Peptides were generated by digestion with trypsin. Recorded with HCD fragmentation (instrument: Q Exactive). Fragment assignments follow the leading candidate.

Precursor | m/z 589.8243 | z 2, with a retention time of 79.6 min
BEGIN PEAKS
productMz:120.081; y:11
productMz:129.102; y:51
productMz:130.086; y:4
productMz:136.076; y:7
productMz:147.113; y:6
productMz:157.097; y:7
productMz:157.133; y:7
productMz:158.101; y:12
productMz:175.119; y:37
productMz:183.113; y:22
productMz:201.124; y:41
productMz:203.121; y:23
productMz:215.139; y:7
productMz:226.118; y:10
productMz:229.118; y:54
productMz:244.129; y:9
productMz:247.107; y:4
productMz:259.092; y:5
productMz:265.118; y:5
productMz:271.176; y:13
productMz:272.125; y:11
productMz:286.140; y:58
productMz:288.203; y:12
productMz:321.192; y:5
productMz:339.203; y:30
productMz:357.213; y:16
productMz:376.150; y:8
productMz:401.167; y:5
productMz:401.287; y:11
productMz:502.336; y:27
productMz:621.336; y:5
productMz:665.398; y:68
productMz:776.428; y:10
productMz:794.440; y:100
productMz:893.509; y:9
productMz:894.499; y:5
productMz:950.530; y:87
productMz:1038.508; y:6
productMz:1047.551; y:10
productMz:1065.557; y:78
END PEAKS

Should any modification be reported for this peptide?
No, there is none to report.

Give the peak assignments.
- internal GV-CO, 129.102
- immonium Y, 136.076
- internal GV, 157.097
- y1, 175.119
- a2, 201.124
- internal TI, 215.139
- b2, 229.118
- internal YT-H2O, 247.107
- internal YT, 265.118
- y2-NH3, 271.176
- internal DGV, 272.125
- b3, 286.140
- y2, 288.203
- internal DGVE, 401.167
- y3, 401.287
- y4, 502.336
- y5, 665.398
- y6-H2O, 776.428
- y6, 794.440
- y7, 893.509
- y8, 950.530
- y9-H2O, 1047.551
- y9, 1065.557

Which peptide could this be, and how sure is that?
IDGVEYTILR (high, 99%)

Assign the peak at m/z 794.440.
The ion y6 gives the peak at m/z 794.440; it corresponds to the last 6 residues (EYTILR), charge 1+.

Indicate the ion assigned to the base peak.
The ion observed at m/z 794.440 is y6. It represents the last 6 residues (EYTILR), charge 1+.